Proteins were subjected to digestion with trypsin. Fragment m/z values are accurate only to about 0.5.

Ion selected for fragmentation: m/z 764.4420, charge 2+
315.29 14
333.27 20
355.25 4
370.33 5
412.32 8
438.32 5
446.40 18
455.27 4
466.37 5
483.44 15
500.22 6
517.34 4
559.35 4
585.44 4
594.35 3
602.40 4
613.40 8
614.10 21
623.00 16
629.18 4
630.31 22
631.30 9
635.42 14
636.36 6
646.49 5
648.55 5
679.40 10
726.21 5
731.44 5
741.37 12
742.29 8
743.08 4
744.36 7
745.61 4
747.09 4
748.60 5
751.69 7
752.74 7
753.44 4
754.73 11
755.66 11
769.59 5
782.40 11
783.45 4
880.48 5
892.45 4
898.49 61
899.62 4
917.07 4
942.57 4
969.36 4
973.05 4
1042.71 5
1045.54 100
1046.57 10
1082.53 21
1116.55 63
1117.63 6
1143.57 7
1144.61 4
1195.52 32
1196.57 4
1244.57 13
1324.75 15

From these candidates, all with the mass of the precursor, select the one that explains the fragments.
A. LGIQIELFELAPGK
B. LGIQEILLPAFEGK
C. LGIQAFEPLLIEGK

Best fit: C
Looking at matched b and y ions, we get 7 for A, 10 for B and 17 for C.

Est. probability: 0.99
Matched peaks:
| m/z | ion |
|---|---|
| 333.27 | y3 |
| 446.40 | y4 |
| 559.35 | y5 |
| 769.59 | y7 |
| 898.49 | y8 |
| 1045.54 | y9 |
| 1116.55 | y10 |
| 1244.57 | y11 |
| 623.00 | y11²⁺ |
| 679.40 | y12²⁺ |
| 412.32 | b4 |
| 483.44 | b5 |
| 630.31 | b6 |
| 969.36 | b9 |
| 1082.53 | b10 |
| 1195.52 | b11 |
| 1324.75 | b12 |
| 880.48 | y8-H2O |
| 614.10 | y11-H2O²⁺ |
| 466.37 | b5-NH3 |
| 613.40 | b6-NH3 |
| 741.37 | b7-H2O |
| 455.27 | a5 |
| 602.40 | a6 |
| 731.44 | a7 |
| 631.30 | b6 M+1 |
| 899.62 | y8 M+1 |
| 1046.57 | y9 M+1 |
| 1117.63 | y10 M+1 |
| 1196.57 | b11 M+1 |